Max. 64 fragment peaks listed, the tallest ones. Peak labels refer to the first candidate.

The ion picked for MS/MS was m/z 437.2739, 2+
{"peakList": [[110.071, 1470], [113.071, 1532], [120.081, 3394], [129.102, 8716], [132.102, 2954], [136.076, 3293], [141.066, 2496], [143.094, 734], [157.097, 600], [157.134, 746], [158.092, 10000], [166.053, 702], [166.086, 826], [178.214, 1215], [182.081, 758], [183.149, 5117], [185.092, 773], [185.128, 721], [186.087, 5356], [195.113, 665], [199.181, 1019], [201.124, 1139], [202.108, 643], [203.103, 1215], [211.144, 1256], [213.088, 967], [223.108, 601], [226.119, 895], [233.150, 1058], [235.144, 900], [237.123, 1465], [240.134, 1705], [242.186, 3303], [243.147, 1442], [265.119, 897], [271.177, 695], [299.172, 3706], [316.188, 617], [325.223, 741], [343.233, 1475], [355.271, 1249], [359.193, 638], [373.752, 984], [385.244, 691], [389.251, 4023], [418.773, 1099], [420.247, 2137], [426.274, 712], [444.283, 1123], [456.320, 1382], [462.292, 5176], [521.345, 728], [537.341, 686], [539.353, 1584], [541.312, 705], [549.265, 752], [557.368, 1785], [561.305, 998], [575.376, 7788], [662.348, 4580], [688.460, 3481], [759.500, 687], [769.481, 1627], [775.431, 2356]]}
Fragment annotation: 132.102 y1; 233.150 y2; 462.292 y4; 575.376 y5; 688.460 y6; 759.500 y7; 186.087 b2; 299.172 b3; 316.188 y3-18; 444.283 y4-18; 557.368 y5-18; 158.092 a2; 271.177 a3; 325.223 LKT-18 internal; 343.233 LKT internal; 355.271 LLK internal; 456.320 LLKT internal
Interpretation: NALLKTTI [99%]
Formula: C39H72N10O12; Monoisotopic mass: 872.5331 Da; Error: +0.1 ppm; Matched intensity: 39%; Protein match: Nuclear pore complex protein Nup214 (NUP214, P35658); Location: 918-925; Neutral mass: 872.533 Da; Order not shown by the fragments: K5-T6

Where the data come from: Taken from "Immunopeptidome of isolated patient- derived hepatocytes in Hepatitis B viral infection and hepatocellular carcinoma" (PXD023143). The sample was obtained from Homo sapiens. Recorded for this sample: extract: HLA-I bound peptides (immunoprecipitation). The peptides were analyzed without enzymatic digestion. These are HCD spectra acquired on Orbitrap Fusion Lumos.